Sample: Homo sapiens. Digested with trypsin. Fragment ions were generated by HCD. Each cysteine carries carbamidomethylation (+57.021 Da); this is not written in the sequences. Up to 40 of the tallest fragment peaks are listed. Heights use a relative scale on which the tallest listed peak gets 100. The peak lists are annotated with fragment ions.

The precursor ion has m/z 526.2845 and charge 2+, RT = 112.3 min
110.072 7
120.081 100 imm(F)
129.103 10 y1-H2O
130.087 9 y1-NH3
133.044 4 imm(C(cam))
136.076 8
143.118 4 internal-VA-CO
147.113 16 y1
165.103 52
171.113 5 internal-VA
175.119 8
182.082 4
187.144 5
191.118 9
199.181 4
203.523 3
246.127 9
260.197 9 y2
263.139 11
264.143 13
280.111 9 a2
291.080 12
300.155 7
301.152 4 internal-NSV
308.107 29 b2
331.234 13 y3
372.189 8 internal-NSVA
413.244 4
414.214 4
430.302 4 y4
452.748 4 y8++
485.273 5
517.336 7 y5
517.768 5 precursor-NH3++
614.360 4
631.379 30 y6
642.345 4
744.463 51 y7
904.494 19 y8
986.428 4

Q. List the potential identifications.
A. {"FCINSVALK": 0.99}